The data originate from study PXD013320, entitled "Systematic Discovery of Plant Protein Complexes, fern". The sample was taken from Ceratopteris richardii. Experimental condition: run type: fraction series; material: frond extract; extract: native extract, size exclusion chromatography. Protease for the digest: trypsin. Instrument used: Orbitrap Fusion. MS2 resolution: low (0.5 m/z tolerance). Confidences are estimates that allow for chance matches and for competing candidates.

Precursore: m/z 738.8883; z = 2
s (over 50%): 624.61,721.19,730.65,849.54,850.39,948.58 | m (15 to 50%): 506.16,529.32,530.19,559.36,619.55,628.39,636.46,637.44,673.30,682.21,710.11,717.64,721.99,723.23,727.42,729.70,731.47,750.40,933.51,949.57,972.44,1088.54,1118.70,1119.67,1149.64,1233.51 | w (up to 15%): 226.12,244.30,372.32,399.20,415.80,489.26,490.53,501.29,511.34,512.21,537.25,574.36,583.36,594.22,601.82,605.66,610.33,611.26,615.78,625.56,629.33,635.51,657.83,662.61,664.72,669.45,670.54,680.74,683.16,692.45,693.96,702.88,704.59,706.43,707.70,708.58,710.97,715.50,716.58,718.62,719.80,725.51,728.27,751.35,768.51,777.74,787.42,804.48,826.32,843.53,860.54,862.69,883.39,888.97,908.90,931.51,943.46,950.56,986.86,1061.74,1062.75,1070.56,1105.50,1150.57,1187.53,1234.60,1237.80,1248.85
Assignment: NDEGLVVNTYKPK
P(correct): 99%
Other contenders: n/a
Mods: none
Molecular formula: C65H105N17O22
Calculated mass: 1475.7620 Da
Share of listed intensity explained: 33%
Neutral mass: 1475.762 Da
Fragment matches: y2 = 244.30; y3 = 372.32; b4-NH3 = 399.20; a5 = 501.29; b5-H2O = 511.34; b5-NH3 = 512.21; b5 = 529.32; b6-H2O = 610.33; y11++ = 624.61; b6 = 628.39; b6 M+1 = 629.33; y5 = 636.46; b7 = 727.42; b7 M+1 = 728.27; prec-H2O++ = 729.70; y6 = 750.40; y6 M+1 = 751.35; y7 = 849.54; y8 = 948.58; y8 M+1 = 949.57; y9 = 1061.74; b10-NH3 = 1088.54; b10 = 1105.50; y10 = 1118.70; y10 M+1 = 1119.67